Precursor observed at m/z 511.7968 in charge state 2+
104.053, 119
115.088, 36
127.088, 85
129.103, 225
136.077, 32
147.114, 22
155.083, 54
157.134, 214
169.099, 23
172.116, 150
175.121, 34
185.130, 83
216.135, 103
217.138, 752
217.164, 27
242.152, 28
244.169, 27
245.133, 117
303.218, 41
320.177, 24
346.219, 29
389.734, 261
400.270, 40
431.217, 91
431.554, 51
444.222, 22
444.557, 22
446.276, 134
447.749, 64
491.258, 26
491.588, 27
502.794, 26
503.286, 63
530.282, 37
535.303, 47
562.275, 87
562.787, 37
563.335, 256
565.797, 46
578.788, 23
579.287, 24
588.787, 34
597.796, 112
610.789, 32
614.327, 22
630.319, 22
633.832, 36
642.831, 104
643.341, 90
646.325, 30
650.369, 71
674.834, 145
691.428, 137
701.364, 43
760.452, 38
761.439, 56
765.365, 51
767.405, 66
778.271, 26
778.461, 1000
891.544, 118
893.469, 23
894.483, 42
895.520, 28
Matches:
- MISKYRPK, 99%
Modified residues: none | Calculated mass: 1021.5743 Da | Precursor error: +4.7 ppm | Intensity explained: 61% | Bonds covered: 7 of 7 | Neutral mass: 1021.579 Da
Annotated peaks: 104.053 [immonium M] | 129.103 [y1-H2O] | 136.077 [immonium Y] | 147.114 [y1] | 216.135 [internal SK] | 217.138 [a2] | 244.169 [y2] | 245.133 [b2] | 320.177 [internal YR] | 346.219 [y5 2+] | 389.734 [y6 2+] | 400.270 [y3] | 446.276 [y7 2+] | 502.794 [precursor-H2O 2+] | 503.286 [precursor-NH3 2+] | 535.303 [internal SKYR] | 563.335 [y4] | 691.428 [y5] | 760.452 [y6-H2O] | 761.439 [y6-NH3] | 778.461 [y6] | 891.544 [y7]

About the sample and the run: Organism of origin: Acididesulfobacillus acetoxydans. Acididesulfobacillus acetoxydans, an acidophilic sulfate reducer, was grown with nitrate or sulfate as electron acceptor to find enzymes of dissimilatory nitrate reduction to ammonium. Comparative proteomics of four biological replicates per condition was performed. Conditions of this sample: strain: DSM 29876; material: cells; medium: anoxic basal medium with glycerol and yeast extract; time: mid-exponential phase; treatment: sulfate as electron acceptor (20 mM sulfate). Proteins were cut into peptides with trypsin. MS instrument: Orbitrap Exploris 480 | fragmentation: HCD.